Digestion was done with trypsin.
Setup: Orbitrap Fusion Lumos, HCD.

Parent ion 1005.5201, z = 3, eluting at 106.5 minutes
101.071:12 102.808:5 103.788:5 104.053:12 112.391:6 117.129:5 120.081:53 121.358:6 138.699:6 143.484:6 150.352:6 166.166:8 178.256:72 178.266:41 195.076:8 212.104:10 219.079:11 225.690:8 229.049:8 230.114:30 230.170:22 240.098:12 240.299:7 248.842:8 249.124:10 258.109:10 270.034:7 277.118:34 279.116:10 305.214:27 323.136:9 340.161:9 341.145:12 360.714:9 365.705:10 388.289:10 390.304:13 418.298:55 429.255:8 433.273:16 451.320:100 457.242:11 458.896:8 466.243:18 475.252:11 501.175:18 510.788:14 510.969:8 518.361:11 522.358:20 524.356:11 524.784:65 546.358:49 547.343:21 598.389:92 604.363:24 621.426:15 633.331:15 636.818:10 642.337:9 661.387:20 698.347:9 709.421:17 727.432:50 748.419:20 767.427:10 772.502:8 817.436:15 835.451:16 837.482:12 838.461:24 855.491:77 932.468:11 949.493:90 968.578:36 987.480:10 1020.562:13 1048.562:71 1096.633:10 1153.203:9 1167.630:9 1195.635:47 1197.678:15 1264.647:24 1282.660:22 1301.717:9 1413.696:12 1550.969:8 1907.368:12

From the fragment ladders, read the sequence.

The 3+ precursor at m/z 1005.5201 corresponds to a neutral mass of 3013.538 Da.

We read the y series from the C-terminus, starting from water plus a proton (19.018):
y1 451.320: +432.302 = K(+304.21)
y2 598.389: +147.069 = F
y3 727.432: +129.043 = E
y4 855.491: +128.059 = Q
y5 968.578: +113.087 = L/I
y6 1096.633: +128.055 = Q
y7 1197.678: +101.045 = T
Beyond the last y ion, up to the whole peptide (MH+): 1816.87 = a stretch of undetermined residues

b ions, from the N-terminus, starting at a proton (1.007):
b1 418.298: +417.291 = L/I with the terminal +304.21
b2 547.343: +129.045 = E
b3 604.363: +57.020 = G
b4 661.387: +57.024 = G
b5 748.419: +87.032 = S
b6 835.451: +87.032 = S
b7 949.493: +114.042 = N
b8 1048.562: +99.069 = V
b9 1195.635: +147.073 = F
b10 1282.660: +87.025 = S
b11 1413.696: +131.036 = M

Given the precursor mass, the b ion at 1413.696 and the y ion at 1197.678 break bonds that are 404.18 apart: a stretch of undetermined residues

That gives (tmtpro)-LEGGSSNVFSM[404.18 Da]TQLQEFK(tmtpro); these steps do not settle the rest. L stands for leucine or isoleucine, which have the same mass.

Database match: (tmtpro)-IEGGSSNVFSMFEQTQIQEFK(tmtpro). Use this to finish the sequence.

404.18: FEQ, 404.170 by calculation
Its calculated mass is 3013.535 Da, and the precursor gives 3013.538.

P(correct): 99%
What each peak is:
mz,ion
101.071,imm Q
104.053,imm M
120.081,imm F
212.104,int QT-18
219.079,int SM
230.114,int QT
240.098,int EQ-18
249.124,int FE-28
258.109,int EQ
277.118,int FE
279.116,int MF
305.214,whole tag
390.304,a1
418.298,b1
451.320,y1
547.343,b2
598.389,y2
604.363,b3
661.387,b4
709.421,y3-18
727.432,y3
748.419,b5
817.436,b6-18
835.451,b6
837.482,y4-18
838.461,y4-17
855.491,y4
932.468,b7-17
949.493,b7
968.578,y5
1020.562,a8
1048.562,b8
1096.633,y6
1167.630,a9
1195.635,b9
1197.678,y7
1264.647,b10-18
1282.660,b10
1413.696,b11